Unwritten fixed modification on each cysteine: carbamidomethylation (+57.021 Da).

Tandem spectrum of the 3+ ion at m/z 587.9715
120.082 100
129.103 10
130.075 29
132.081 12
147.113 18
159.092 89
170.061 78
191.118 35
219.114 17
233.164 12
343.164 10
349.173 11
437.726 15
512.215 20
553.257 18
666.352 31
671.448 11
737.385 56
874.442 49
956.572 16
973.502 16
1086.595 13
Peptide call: WGGLDFLVHAIGFSDK
Conf.: high, 99%
Chemical formula: C84H120N20O22 | Calculated monoisotopic mass: 1760.8886 Da | Error: +2.3 ppm | Share of listed intensity explained: 65% | Backbone bonds with an ion: 8 of 15 | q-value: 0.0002 | From protein: Enoyl-[acyl-carrier-protein] reductase [NADH] (fabI-2, Q57A95) | Species: Brucella abortus | Measured neutral mass: 1760.893 Da
Identified fragments: imm(F) at 120.082, imm(W) at 159.092, y7 at 737.385, y8 at 874.442, y6 at 666.352, y1 at 147.113, y5 at 553.257, y9 at 973.502, y8^2 at 437.726, y10 at 1086.595, y3 at 349.173, GGLD internal at 343.164, y1-H2O at 129.103

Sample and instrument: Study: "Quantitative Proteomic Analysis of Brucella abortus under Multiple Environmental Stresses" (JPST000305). Source species: Brucella abortus. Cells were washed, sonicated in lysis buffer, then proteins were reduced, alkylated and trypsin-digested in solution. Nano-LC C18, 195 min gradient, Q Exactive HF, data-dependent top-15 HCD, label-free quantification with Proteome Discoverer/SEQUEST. The digest was prepared with trypsin.